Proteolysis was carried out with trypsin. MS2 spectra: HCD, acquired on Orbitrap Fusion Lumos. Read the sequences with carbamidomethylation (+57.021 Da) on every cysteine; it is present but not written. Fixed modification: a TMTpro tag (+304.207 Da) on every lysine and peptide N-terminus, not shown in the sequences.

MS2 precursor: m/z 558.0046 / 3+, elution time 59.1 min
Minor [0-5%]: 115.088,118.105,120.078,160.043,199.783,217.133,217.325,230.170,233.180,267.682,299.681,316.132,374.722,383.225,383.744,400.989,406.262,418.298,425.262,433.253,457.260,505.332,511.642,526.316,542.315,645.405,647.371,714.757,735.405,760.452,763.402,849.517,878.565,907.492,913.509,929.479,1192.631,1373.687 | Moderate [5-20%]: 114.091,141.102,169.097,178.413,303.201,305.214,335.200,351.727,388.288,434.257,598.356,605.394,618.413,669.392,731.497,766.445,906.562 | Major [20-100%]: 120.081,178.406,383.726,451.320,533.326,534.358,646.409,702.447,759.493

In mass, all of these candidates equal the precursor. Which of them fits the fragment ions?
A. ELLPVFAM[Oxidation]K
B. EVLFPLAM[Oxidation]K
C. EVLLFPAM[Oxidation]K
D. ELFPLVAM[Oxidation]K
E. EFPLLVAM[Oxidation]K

Answer C: EVLLFPAM[Oxidation]K. A count of matched b and y ions gives 6 for A, 8 for B, 14 for C, 6 for D and 6 for E.

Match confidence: high
Peak assignments: immonium F (120.081) | int PA-CO (141.102) | int PA (169.097) | y(2)-CH4SO++ (267.682) | y(2)++ (299.681) | y(3)-CH4SO++ (303.201) | whole tag (305.214) | int PAM[Oxidation] (316.132) | y(3)++ (335.200) | y(4)-CH4SO++ (351.727) | y(4)++ (383.726) | a(1) (406.262) | y(5)-CH4SO++ (425.262) | b(1) (434.257) | y(1) (451.320) | y(5)++ (457.260) | a(2) (505.332) | b(2) (533.326) | y(2)-CH4SO (534.358) | y(2) (598.356) | y(3)-CH4SO (605.394) | a(3) (618.413) | b(3) (646.409) | y(3) (669.392) | y(4)-CH4SO (702.447) | a(4) (731.497) | b(4) (759.493) | y(4) (766.445) | y(5)-CH4SO (849.517) | a(5) (878.565) | b(5) (906.562) | y(5) (913.509)